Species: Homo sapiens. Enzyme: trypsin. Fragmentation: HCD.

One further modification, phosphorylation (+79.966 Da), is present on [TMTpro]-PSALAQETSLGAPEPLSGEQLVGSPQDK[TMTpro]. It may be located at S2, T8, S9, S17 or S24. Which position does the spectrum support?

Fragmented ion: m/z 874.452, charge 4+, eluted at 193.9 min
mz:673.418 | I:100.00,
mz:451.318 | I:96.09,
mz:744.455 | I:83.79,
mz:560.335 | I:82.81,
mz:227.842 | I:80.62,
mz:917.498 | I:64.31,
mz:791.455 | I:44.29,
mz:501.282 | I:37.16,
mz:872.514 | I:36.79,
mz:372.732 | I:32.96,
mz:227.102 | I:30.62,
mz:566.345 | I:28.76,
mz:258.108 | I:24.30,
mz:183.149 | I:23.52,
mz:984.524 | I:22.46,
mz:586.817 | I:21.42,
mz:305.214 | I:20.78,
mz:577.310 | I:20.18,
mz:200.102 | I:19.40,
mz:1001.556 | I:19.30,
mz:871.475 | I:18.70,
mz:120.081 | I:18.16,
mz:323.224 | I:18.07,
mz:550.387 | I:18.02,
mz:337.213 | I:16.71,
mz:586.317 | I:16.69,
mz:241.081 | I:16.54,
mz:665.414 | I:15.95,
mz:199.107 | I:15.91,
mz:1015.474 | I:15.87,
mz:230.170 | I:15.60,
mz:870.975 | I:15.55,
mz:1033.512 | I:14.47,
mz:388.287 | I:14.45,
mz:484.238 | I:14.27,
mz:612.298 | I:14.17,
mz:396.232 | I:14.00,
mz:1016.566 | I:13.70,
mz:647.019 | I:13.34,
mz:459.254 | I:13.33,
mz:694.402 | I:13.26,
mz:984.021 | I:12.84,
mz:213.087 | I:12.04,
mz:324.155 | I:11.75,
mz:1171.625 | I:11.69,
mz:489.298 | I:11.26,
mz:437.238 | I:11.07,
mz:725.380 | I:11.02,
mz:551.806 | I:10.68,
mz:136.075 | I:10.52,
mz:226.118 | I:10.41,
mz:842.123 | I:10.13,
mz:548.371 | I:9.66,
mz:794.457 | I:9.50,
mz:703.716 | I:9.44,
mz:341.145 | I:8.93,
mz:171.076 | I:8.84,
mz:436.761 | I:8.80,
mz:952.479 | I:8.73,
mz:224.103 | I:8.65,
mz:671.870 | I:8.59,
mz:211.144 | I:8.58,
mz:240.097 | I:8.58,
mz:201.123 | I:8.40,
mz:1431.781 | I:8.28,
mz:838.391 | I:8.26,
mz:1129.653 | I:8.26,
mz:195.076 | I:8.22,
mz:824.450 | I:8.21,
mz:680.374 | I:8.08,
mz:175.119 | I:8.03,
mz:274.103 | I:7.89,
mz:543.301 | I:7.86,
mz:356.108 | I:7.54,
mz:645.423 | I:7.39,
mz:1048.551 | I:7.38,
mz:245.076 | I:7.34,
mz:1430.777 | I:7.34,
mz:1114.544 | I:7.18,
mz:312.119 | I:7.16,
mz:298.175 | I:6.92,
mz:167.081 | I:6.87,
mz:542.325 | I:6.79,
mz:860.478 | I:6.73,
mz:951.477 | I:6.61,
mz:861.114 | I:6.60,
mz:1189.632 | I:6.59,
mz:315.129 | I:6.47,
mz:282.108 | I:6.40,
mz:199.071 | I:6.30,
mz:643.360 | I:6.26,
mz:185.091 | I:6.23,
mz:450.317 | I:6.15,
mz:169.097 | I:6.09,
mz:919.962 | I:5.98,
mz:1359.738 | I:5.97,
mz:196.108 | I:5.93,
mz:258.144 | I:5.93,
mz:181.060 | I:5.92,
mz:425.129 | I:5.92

Take y6 at 1015.474 and y7 at 1114.544: this evidence fits S24 and not S17. S24 accounts for y6 at 1015.474, y7 at 1114.544 and b12 at 1430.777, which S9 cannot do. It is S24, and not T8, that fits y6 at 1015.474, y7 at 1114.544 and b12 at 1430.777. The modified residue is S24: [TMTpro]-PSALAQETSLGAPEPLSGEQLVGS[Phospho]PQDK[TMTpro].

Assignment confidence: 0.99
Annotated peaks:
ion	m/z
b4	673.418
y1	451.318
b5	744.455
b3	560.335
y6-H3PO4	917.498
y4	791.455
b6	872.514
internal PE	227.102
y2	566.345
internal QE	258.108
internal PL-CO	183.149
b7-NH3	984.524
cleaved tag	305.214
internal AQ	200.102
b7	1001.556
y14-H3PO4^2+ isotope	871.475
internal PE-CO	199.107
y6	1015.474
y14-H3PO4^2+	870.975
internal PLSGE	484.238
internal PLSGEQ	612.298
y4^2+	396.232
y7-H3PO4	1016.566
y6-H3PO4^2+	459.254
y3	694.402
y16-H3PO4^2+	984.021
internal PEP	324.155
b9-H2O	1171.625
b2	489.298
internal PEPL	437.238
internal PQ	226.118
internal PQD	341.145
internal PL	211.144
internal QE-H2O	240.097
internal SL	201.123
b12 isotope	1431.781
y8-H3PO4	1129.653
internal SGE	274.103
a4	645.423
b12	1430.777
y7	1114.544
internal PLS	298.175
b3-H2O	542.325
y5-H3PO4	860.478
b9	1189.632
internal GEQ	315.129
internal AP	169.097
y14^2+	919.962
b11	1359.738
internal SLG	258.144